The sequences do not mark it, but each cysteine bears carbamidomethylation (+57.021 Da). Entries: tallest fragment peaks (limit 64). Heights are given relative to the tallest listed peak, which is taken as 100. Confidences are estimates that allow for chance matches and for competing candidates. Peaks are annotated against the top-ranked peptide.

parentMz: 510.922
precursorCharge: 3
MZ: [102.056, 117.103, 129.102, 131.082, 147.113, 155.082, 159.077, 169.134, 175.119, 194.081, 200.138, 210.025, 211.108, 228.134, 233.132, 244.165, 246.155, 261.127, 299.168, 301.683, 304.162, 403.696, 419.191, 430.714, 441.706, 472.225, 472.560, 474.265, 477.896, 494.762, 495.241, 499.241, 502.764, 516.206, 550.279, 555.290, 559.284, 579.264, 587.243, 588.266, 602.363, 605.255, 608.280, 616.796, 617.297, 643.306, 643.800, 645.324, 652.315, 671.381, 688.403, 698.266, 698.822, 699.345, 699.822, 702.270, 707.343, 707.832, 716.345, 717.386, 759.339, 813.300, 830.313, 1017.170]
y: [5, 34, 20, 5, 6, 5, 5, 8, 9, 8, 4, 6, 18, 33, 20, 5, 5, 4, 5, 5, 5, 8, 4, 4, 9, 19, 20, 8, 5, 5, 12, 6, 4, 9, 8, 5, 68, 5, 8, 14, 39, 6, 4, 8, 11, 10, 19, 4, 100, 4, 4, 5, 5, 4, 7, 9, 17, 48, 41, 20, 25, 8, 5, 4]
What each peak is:
mz,ion
102.056,imm E
129.102,y(1)-H2O+
147.113,y(1)+
200.138,a(2)+
211.108,b(2)-NH3+
228.134,b(2)+
299.168,b(3)+
301.683,y(5)++
477.896,y(12)+++
494.762,y(8)++
516.206,internal DERD
550.279,y(9)-H2O++
559.284,y(9)++
602.363,y(5)+
608.280,y(10)-NH3++
616.796,y(10)++
617.297,y(10)++ isotope
643.306,y(11)-H2O++
643.800,y(11)-NH3++
652.315,y(11)++
699.345,b(6)+
707.343,y(12)-H2O++
707.832,y(12)-NH3++
716.345,y(12)++
717.386,y(6)+
Possible sequences:
1. VQADERDDGLREK: confident
Calculated monoisotopic mass: 1529.7434 Da
Bonds covered: 9 of 12
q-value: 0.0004

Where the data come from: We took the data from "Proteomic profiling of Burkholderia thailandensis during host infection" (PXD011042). Species listed for the study: Homo sapiens and Burkholderia thailandensis. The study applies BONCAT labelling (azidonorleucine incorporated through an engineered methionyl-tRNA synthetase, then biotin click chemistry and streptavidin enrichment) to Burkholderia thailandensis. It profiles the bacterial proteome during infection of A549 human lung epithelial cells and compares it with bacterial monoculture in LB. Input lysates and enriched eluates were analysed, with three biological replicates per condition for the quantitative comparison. Experimental condition: extract: total lysate (input); fraction: gel band 10. Peptides were generated by digestion with trypsin. The data come from Q Exactive.